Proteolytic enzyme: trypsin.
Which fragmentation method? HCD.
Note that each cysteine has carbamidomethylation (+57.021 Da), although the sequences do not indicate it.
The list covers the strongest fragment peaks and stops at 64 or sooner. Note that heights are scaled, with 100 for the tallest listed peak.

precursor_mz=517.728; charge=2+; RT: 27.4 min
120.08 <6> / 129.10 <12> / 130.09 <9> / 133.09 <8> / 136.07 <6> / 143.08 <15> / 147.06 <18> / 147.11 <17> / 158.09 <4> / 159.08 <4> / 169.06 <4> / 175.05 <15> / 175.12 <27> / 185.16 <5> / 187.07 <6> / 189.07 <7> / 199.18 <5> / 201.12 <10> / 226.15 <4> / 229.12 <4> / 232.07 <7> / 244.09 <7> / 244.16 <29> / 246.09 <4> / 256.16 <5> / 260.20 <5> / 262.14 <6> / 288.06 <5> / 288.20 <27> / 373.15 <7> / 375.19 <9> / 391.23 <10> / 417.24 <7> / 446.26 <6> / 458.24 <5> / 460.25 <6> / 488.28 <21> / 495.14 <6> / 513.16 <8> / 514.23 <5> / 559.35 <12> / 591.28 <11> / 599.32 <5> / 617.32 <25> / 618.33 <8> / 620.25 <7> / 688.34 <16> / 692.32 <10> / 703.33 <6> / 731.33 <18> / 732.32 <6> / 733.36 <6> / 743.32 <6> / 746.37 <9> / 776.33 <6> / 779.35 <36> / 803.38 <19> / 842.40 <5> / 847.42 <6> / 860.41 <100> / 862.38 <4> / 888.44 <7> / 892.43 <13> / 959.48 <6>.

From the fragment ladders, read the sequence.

From precursor m/z 517.728 and charge 2+, the neutral mass comes to 1033.441 Da.

With water plus a proton (19.018) as the starting point, the y ladder from the C-terminus reads:
y1 175.12: +156.10 = R
y2 288.20: +113.08 = L/I
y3 417.24: +129.04 = E
y4 488.28: +71.04 = A
y5 617.32: +129.04 = E
y6 746.37: +129.05 = E
y7 803.38: +57.01 = G
y8 860.41: +57.03 = G
Gap from the last y ion to MH+: 174.04 = a gap, left open

b ions, from the N-terminus, starting at a proton (1.007):
b? 175.05: +174.04 = a gap, left open
b? 232.07: +57.02 = G

These singly charged ions give only part of the sequence: [174.04 Da]GGEEAELR. Mass does not tell L from I, so L stands for either.

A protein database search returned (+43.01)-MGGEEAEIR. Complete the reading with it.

174.04: (+43.01)-M, 174.046 by calculation
Whole peptide: calculated 1033.450 Da, measured 1033.441.

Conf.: 0.99
Interpreted peaks:
175.12 → y1+
288.20 → y2+
417.24 → y3+
488.28 → y4+
617.32 → y5+
746.37 → y6+
803.38 → y7+
860.41 → y8+
175.05 → b1+
232.07 → b2+
158.09 → y1-NH3+
599.32 → y5-H2O+
842.40 → y8-H2O+
147.06 → a1+
159.08 → internal-GE-CO
169.06 → internal-GE-H2O
187.07 → internal-GE
244.09 → internal-GGE